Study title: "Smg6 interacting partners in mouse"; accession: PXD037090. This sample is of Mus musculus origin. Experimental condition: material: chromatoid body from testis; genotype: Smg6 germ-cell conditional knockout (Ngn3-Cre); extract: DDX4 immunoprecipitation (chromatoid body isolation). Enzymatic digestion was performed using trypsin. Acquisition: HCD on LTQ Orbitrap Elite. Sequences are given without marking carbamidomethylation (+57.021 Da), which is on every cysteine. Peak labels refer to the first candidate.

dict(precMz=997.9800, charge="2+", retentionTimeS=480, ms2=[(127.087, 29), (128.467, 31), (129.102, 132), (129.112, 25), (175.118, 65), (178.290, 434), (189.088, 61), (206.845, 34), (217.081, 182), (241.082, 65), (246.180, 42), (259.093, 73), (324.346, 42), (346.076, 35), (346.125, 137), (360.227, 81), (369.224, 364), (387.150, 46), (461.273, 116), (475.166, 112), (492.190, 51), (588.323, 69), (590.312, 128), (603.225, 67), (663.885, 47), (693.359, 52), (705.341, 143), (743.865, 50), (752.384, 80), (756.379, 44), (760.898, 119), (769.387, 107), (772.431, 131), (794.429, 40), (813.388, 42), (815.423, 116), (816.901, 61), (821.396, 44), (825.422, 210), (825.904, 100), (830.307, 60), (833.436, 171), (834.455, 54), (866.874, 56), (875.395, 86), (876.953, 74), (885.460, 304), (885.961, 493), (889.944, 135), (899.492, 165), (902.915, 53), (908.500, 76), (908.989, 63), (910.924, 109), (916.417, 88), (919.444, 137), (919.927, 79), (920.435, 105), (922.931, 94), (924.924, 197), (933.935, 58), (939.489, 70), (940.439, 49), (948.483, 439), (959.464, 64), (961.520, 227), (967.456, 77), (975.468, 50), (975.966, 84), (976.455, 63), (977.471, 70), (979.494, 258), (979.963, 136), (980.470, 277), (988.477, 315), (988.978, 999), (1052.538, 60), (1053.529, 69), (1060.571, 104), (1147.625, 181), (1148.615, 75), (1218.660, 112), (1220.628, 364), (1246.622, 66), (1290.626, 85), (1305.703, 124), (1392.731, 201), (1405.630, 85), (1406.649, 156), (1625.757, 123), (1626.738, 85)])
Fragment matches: 246.180 is y2 +VK | 360.227 is y3 +N | 461.273 is y4 +T | 590.312 is y5 +E | 705.341 is y6 +D | 833.436 is y7 +K | 961.520 is y8 +K | 1147.625 is y10 +SV | 1218.660 is y11 +A | 1305.703 is y12 +S | 1392.731 is y13 +S | 760.898 is y14++ +Q | 825.422 is y15++ +E | 889.944 is y16++ +E | 217.081 is b2 +SE | 346.125 is b3 +E | 475.166 is b4 +E | 603.225 is b5 +Q | 1290.626 is b12 | 1405.630 is b13 +D | 875.395 is b16++ +ETN | 924.924 is b17++ +V | 129.102 is y1-H2O | 815.423 is y7-H2O | 752.384 is y14-NH3++ | 816.901 is y15-NH3++ | 830.307 is b8-H2O | 866.874 is b16-NH3++ | 916.417 is b17-NH3++ | 189.088 is a2 | 988.978 is precursor-H2O++ | 387.150 is internal EEQ
Match: SEEEQSSASVKKDETNVK
Match probability: 0.99
Modified residues: none
Chemical formula: C80H135N23O36
Monoisotopic mass: 1993.9440 Da
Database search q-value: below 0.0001
Protein match: Heterogeneous nuclear ribonucleoproteins C1/C2 (Hnrnpc, Q9Z204)
Precursor neutral mass: 1993.945 Da
Order taken from the database: S1-E2, S9-V10